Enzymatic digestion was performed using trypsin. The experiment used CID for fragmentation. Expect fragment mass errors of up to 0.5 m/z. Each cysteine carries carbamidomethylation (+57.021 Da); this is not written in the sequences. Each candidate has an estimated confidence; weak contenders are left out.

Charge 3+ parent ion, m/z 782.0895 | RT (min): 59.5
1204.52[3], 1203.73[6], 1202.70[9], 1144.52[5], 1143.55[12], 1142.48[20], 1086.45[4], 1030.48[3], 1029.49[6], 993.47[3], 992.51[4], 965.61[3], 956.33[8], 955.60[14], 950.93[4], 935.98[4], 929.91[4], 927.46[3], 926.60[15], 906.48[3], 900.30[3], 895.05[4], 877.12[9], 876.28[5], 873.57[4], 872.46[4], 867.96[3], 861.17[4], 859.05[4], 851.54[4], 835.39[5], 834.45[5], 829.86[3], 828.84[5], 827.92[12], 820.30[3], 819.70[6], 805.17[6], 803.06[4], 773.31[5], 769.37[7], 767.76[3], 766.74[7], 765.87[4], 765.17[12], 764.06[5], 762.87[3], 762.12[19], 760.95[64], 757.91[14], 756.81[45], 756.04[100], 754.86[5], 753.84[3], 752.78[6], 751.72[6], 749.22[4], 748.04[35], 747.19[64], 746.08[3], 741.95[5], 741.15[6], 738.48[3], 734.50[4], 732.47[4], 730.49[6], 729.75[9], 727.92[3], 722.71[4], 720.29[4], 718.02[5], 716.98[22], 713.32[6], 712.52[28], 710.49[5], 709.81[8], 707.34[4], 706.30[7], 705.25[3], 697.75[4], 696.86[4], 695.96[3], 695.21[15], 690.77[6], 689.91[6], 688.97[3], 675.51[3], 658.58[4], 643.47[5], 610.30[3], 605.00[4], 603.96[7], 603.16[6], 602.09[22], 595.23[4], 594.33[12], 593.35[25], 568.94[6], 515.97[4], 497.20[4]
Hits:
1. RAPTCSLDGALPLSAQIPALHR, 90%
PTMs: only the fixed ones | Intensity explained: 31% | Bond coverage: 5 of 21 | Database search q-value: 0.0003
Marked peaks: y5 at 593.35, y7 at 834.45, y9 at 992.51, y11 at 1202.70, y11 2+ at 602.09, b10 at 1029.49, b11 at 1142.48, b15 2+ at 756.04, b15-H2O 2+ at 747.19, y5 13C at 594.33, b10 13C at 1030.48, b11 13C at 1143.55, y11 13C at 1203.73